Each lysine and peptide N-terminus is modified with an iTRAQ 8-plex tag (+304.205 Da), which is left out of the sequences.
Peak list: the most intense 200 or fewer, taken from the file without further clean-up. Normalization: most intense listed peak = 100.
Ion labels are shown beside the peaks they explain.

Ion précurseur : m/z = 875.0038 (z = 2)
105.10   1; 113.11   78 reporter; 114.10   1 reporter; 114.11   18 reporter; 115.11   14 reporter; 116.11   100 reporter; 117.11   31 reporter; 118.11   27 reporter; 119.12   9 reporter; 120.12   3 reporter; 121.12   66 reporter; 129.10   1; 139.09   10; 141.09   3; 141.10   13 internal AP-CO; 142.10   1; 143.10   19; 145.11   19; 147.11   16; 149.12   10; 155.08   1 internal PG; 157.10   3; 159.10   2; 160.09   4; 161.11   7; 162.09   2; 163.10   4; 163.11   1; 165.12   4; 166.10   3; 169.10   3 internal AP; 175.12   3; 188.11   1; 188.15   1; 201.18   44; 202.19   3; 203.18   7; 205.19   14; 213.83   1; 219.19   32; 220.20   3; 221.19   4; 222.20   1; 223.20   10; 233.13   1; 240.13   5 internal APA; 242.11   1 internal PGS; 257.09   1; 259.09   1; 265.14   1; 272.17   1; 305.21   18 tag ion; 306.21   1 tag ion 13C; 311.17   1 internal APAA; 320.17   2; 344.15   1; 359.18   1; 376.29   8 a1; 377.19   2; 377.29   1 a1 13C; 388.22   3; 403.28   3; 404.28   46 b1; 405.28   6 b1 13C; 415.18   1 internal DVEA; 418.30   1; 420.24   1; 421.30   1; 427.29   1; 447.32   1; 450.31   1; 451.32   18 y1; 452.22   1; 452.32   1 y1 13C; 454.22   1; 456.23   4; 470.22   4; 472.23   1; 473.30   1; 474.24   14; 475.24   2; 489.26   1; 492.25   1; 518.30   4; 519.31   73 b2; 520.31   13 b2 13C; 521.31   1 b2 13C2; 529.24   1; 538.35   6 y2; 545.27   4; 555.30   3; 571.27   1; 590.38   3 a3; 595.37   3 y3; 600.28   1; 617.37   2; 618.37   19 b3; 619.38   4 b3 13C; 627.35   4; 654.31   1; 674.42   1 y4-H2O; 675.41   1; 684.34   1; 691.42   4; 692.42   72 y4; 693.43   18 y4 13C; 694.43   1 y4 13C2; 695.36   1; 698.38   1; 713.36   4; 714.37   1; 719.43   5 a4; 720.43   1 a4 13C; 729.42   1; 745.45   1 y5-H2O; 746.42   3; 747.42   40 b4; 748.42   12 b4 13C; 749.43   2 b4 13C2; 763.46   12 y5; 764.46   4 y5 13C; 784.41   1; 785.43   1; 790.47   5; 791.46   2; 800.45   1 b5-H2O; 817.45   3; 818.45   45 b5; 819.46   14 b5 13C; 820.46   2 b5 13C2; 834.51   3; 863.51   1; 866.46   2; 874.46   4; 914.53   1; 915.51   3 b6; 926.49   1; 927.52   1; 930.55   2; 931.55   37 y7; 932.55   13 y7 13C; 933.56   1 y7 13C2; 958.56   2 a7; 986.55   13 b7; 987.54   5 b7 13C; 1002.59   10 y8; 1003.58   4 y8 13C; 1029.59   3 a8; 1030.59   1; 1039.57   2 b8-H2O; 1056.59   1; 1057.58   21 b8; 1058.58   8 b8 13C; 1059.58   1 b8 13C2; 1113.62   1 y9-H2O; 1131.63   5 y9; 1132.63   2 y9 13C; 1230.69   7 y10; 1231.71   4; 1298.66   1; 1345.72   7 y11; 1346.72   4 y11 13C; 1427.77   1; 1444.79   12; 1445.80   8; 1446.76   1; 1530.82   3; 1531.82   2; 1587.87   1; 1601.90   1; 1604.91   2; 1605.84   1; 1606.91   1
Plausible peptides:
1. VDVEAPAAPGSK: near certain
PTMs: only the fixed ones
Chemical formula: C63[13C]14H129N19[15N]2O24
Precursor mass error: +0.0 ppm
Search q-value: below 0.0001
Neutral mass: 1747.993 Da

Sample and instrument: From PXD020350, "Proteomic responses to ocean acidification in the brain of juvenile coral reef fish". The material is from Acanthochromis polyacanthus. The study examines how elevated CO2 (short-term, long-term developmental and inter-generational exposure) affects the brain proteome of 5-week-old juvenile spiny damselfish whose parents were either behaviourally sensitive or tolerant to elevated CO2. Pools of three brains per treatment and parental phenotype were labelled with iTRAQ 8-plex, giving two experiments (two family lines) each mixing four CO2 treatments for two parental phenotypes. The sample: material: whole brain; time: juvenile, 5 weeks old; extract: protein, tryptic peptides, SCX fractionated; mixed channels: control and elevated CO2 (short-term, long-term, inter-generational) for sensitive and tolerant parental phenotypes. The proteins underwent trypsin digestion. Data acquired on Q Exactive HF.